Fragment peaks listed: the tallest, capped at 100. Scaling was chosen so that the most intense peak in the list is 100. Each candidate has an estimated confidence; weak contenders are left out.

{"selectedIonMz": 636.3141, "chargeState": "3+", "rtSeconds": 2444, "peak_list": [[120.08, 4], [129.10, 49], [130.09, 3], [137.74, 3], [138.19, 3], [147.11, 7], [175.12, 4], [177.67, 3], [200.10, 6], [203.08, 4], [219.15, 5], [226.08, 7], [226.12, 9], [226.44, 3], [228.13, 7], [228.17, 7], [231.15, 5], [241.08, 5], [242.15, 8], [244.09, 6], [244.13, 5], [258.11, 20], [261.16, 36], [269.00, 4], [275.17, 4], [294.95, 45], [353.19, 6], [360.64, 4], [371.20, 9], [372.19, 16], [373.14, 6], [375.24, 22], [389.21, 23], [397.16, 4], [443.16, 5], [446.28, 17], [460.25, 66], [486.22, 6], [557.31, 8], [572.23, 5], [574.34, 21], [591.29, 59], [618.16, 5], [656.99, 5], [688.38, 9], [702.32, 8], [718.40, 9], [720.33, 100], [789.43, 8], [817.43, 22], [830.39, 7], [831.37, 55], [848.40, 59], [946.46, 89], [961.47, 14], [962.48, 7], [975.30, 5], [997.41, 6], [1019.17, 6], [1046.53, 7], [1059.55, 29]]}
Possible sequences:
1) KVFAQNEEIQEMAQNK - 0.99
PTMs: none; Mass error: -2.6 ppm; Observed mass: 1905.920 Da; Order taken from the database: K1-V2
Interpreted peaks:
120.08 imm(F)
129.10 y1-H2O+
130.09 y1-NH3+
147.11 y1+
200.10 AQ internal
203.08 MA internal
226.08 NE-H2O internal
228.17 b2+
242.15 IQ internal
244.09 NE internal
244.13 y2-NH3+
258.11 QE internal
261.16 y2+
371.20 y3-H2O+
372.19 y3-NH3+
373.14 NEE internal
375.24 b3+
389.21 y3+
446.28 b4+
460.25 y4+
486.22 NEEI internal
557.31 b5-NH3+
574.34 b5+
591.29 y5+
688.38 b6+
702.32 y6-H2O+
720.33 y6+
817.43 b7+
830.39 y7-H2O+
831.37 y7-NH3+
848.40 y7+
946.46 b8+
961.47 y8+
1059.55 b9+

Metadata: Material from Homo sapiens was analysed. enzyme=trypsin. The fragments were produced by HCD.